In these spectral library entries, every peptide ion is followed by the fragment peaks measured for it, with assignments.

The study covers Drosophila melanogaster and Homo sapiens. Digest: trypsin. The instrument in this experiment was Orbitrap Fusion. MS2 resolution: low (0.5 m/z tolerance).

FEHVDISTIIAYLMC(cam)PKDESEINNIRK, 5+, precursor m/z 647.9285
120.06	217	imm. F
129.09	136	?
136.05	871	imm. Y
157.03	216	?
185.06	263	?
187.06	252	?
199.12	187	?
207.05	315	?
226.16	168	?
235.12	409	?
249.10	309	a2
277.10	208	b2
303.17	136	y2
348.11	327	?
352.03	133	?
379.30	198	y6²⁺
414.13	247	b3
447.30	136	?
456.21	163	?
465.12	135	b8²⁺
489.83	308	?
513.01	316	b4
530.19	155	y4
578.70	270	y14³⁺ or b10²⁺
609.96	150	?
616.52	376	y15³⁺
628.15	376	b5
644.24	394	y5
645.16	253	?
670.75	730	y16³⁺
673.51	160	y11²⁺ or b17³⁺
686.14	168	?
694.40	686	y17³⁺
695.28	132	?
713.29	307	?
721.99	959	y12²⁺
722.92	246	?
732.13	165	y18³⁺
732.87	159	?
741.25	433	b6
742.17	285	?
757.30	301	y6
758.24	137	y6 M+1
793.39	155	?
798.18	161	?
801.85	595	y13²⁺
802.80	265	?
810.29	131	b7-H2O
858.82	254	?
867.45	999	y14²⁺
868.37	571	?
893.28	211	?
894.24	164	?
903.39	128	?
911.22	410	?
912.21	206	?
924.00	668	y15²⁺
924.94	237	?
929.24	249	b8
1005.54	362	y16²⁺
1006.41	298	?
1024.32	253	?
1041.22	533	y17²⁺
1042.29	232	?
Match probability: 99%